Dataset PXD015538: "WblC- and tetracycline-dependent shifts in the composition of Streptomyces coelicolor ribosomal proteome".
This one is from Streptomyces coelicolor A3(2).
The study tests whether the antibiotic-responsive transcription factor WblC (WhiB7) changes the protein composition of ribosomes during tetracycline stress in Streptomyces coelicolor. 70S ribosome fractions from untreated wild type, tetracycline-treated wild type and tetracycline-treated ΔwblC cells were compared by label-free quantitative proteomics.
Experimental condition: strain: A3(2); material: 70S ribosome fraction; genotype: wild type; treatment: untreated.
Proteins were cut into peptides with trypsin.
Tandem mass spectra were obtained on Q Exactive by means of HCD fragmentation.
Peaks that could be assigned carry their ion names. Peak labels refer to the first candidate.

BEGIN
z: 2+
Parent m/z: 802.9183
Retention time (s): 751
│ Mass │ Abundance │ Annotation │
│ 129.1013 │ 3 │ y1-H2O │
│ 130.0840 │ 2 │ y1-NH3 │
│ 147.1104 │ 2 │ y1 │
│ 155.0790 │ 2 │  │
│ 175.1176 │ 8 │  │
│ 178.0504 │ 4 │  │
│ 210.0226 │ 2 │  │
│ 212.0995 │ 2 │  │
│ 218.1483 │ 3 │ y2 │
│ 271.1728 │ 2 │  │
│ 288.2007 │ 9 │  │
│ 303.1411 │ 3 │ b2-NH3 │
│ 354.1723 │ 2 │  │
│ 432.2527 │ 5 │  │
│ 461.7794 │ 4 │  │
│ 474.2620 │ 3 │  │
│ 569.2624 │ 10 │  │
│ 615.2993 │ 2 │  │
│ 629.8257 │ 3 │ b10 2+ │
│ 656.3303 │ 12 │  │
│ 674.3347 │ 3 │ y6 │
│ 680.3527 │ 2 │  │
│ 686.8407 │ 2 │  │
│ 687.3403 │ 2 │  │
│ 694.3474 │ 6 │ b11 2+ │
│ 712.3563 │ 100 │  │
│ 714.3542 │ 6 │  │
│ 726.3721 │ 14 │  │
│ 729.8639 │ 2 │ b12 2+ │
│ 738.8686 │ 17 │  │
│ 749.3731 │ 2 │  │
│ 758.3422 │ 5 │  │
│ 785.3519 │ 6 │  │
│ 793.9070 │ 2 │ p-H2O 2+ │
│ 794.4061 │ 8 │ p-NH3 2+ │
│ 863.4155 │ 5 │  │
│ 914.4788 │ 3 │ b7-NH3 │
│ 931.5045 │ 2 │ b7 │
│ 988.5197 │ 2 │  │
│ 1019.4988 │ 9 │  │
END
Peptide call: YRNIRVEPTEEAK
Chance of being right: 90%
Modified residues: none
Chemical formula: C69H113N21O23
Calculated mass: 1603.8318 Da
Error: -6.1 ppm
Bonds covered: 4 of 12
Neutral mass: 1603.822 Da